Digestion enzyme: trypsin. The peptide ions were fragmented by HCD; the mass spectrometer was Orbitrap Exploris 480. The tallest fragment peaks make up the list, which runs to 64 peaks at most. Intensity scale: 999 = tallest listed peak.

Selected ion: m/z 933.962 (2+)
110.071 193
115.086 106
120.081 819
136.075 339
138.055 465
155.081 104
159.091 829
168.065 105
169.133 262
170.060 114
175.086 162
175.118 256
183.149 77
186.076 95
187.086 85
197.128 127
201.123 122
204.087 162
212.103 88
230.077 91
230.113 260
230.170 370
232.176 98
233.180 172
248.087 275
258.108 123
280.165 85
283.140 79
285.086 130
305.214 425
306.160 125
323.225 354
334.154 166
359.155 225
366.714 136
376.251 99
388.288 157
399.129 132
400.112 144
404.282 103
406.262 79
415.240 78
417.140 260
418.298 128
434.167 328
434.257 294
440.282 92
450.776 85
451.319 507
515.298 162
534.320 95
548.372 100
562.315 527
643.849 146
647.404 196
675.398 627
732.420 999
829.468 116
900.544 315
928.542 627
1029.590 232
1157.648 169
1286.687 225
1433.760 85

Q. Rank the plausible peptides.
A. (tmtpro)-EQLGPVTQEFWDN
Chance of being right: 99%

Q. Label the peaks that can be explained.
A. {"immonium F": 120.08, "internal GP": 155.08, "immonium W": 159.09, "internal PV-CO": 169.13, "internal PV": 197.13, "internal VT": 201.12, "internal TQ-H2O": 212.10, "y2-H2O": 230.08, "internal TQ": 230.11, "y2": 248.09, "internal QE": 258.11, "whole tag": 305.21, "internal FW-CO": 306.16, "internal FW": 334.15, "internal TQE": 359.16, "a1": 406.26, "y3-NH3": 417.14, "y3": 434.17, "b1": 434.26, "a2": 534.32, "b2": 562.32, "a3": 647.40, "b3": 675.40, "b4": 732.42, "b5": 829.47, "a6": 900.54, "b6": 928.54, "b7": 1029.59, "b8": 1157.65, "b9": 1286.69, "b10": 1433.76}